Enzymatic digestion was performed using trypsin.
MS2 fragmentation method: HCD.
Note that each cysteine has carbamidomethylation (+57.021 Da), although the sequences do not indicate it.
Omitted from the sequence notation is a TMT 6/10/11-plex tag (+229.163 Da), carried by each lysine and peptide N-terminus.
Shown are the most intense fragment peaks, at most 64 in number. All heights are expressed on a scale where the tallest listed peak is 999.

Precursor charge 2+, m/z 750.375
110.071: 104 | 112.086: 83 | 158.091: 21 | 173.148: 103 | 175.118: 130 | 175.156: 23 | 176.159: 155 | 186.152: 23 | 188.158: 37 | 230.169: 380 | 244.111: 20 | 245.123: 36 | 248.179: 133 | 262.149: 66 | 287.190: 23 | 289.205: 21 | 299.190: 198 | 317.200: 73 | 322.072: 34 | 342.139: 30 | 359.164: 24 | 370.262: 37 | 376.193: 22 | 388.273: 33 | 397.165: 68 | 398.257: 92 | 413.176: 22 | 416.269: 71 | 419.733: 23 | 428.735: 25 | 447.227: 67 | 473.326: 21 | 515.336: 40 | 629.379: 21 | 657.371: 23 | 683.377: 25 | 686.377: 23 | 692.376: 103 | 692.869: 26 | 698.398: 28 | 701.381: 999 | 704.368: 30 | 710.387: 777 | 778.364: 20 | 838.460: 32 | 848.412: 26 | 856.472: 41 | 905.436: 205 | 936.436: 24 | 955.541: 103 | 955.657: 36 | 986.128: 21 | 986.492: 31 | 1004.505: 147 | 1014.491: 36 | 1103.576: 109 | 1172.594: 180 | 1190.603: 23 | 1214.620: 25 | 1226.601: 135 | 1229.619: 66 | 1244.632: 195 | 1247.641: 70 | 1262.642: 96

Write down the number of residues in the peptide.
It contains 13 residues.

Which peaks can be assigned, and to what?
175.118 → y1
262.149 → y2
376.193 → y3
447.227 → y4
704.368 → y7
848.412 → y9
905.436 → y10
1004.505 → y11
1103.576 → y12
397.165 → b1
158.091 → y1-17
245.123 → y2-17
359.164 → y3-17
986.492 → y11-18
398.257 → b2-98
698.398 → b6-98
778.364 → b6-18
856.472 → b8-98
936.436 → b8-18
955.541 → b9-98
701.381 → prec-98^2+
112.086 → R-17 immonium
230.169 → cleaved tag

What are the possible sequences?
S[+79.9663]VVGGSASVANSR (prob. 99%)